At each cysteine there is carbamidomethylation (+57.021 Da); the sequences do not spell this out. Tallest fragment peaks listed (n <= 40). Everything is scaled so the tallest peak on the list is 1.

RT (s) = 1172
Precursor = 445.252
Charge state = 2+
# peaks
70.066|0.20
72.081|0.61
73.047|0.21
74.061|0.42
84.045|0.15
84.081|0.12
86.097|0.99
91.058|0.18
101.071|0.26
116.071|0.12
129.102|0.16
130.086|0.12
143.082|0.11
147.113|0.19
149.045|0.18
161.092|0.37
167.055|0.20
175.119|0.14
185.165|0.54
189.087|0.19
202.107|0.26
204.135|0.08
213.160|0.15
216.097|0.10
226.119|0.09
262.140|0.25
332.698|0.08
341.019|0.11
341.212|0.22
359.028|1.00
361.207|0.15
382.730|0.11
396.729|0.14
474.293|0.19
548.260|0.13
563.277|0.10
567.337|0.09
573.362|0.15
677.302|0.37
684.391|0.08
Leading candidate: TSQVLVDK
How sure: 0.99
Alternatives: none
Molecular formula: C38H68N10O14 | Theoretical neutral mass: 888.4916 Da | Matched intensity: 47% | Bond coverage: 6 of 7 | From protein: Multifunctional protein CAD (CAD, P27708) | Taxon: Homo sapiens | Precursor neutral mass: 888.489 Da | Cleavage: one end was not made by the enzyme
Ions assigned: 72.08 = immonium V; 74.06 = a1; 84.05 = immonium Q-NH3; 84.08 = immonium K-NH3; 86.10 = immonium L/I; 101.07 = immonium Q; 129.10 = y1-H2O; 130.09 = y1-NH3; 147.11 = y1; 161.09 = a2; 189.09 = b2; 262.14 = y2; 361.21 = y3; 474.29 = y4; 573.36 = y5; 684.39 = y6-NH3

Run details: Origin (species): Homo sapiens. The sample: strain: HEK293T; material: cell lysate; genotype: overexpression of Flag-tagged CAD; treatment: HSV-1 infection. Protease: trypsin. Fragmentation: HCD; instrument: Q Exactive.